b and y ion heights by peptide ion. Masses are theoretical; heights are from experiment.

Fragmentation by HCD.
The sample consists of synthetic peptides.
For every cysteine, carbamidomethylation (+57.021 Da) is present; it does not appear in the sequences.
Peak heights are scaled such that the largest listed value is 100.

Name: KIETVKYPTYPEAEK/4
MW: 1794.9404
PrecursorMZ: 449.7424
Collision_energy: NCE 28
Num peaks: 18
147.113 6 y1
242.186 3 b2
276.155 4 y2
287.148 86 y5(2+)
347.193 20 y3
354.206 3 b9(3+)
368.679 3 y6(2+)
371.229 4 b3
431.755 12 b7(2+)
476.235 17 y4
480.282 5 b8(2+)
530.805 44 b9(2+)
571.345 15 b5
573.288 100 y5
612.337 10 b10(2+)
699.440 3 b6
736.351 4 y6
862.503 4 b7

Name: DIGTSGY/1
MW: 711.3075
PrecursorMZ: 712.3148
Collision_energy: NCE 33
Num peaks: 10
182.081 68 y1
229.118 100 b2
239.103 47 y2
286.140 84 b3
326.135 59 y3
387.187 40 b4
427.182 11 y4
474.219 11 b5
484.204 15 y5
531.241 10 b6

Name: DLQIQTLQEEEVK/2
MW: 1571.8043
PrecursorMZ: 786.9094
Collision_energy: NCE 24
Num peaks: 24
147.113 12 y1
229.118 28 b2
246.181 7 y2
357.177 100 b3
375.224 7 y3
470.261 33 b4
504.266 8 y4
552.283 3 y9(2+)
598.320 6 b5
608.825 4 y10(2+)
633.309 17 y5
672.854 24 y11(2+)
699.367 11 b6
761.368 31 y6
812.451 5 b7
874.452 30 y7
940.510 3 b8
975.499 66 y8
1069.552 3 b9
1103.558 100 y9
1216.642 67 y10
1327.638 5 b11
1344.701 8 y11
1426.706 2 b12

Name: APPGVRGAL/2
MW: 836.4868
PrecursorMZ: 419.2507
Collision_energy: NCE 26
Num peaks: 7
132.102 1 y1
169.097 22 b2
335.206 14 y7(2+)
383.732 43 y8(2+)
572.352 5 y6
669.404 100 y7
766.457 1 y8

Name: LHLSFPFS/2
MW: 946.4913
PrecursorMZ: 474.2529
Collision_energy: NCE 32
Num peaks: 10
106.050 25 y1
251.150 41 b2
253.118 9 y2
348.197 6 b6(2+)
350.171 9 y3
364.234 25 b3
451.266 13 b4
598.335 100 b5
695.388 5 b6
842.456 3 b7

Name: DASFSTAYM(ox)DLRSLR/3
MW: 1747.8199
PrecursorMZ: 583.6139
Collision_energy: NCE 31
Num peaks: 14
175.119 8 y1
187.071 36 b2
274.103 18 b3
322.714 17 y5(2+)
375.235 2 y3
453.745 2 y7(2+)
535.277 12 y8(2+)
570.795 17 y9(2+)
621.319 34 y10(2+)
644.420 5 y5
664.835 100 y11(2+)
738.369 40 y12(2+)
781.885 54 y13(2+)
906.483 14 y7

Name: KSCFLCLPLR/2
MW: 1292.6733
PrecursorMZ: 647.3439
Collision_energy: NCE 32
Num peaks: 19
175.119 25 y1
216.134 12 b2
288.203 2 y2
376.165 7 b3
385.256 39 y3
498.340 20 y4
523.233 5 b4
539.780 4 y8(2+)
583.296 1 y9(2+)
636.317 9 b5
658.370 61 y5
771.455 49 y6
796.348 5 b6
909.432 10 b7
918.523 42 y7
1006.485 1 b8
1078.554 49 y8
1119.569 4 b9
1165.586 100 y9

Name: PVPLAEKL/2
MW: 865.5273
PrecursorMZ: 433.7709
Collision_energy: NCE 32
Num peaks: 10
132.102 16 y1
197.128 47 b2
260.197 31 y2
294.181 4 b3
335.710 52 y6(2+)
389.239 16 y3
460.277 36 y4
573.361 24 y5
670.413 100 y6
769.482 4 y7

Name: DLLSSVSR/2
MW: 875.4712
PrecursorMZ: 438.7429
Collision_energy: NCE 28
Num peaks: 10
175.119 3 y1
229.118 54 b2
262.151 3 y2
324.687 4 y6(2+)
342.202 7 b3
361.219 4 y3
429.234 2 b4
448.251 22 y4
535.283 100 y5
648.367 79 y6

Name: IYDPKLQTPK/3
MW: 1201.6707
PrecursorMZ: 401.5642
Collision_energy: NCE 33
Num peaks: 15
147.113 47 y1
244.166 46 y2
277.155 6 b2
345.213 18 y3
357.729 12 y6(2+)
392.182 7 b3
406.255 100 y7(2+)
463.769 3 y8(2+)
473.272 11 y4
545.301 4 y9(2+)
586.356 60 y5
617.329 4 b5
714.451 36 y6
811.504 19 y7
926.531 2 y8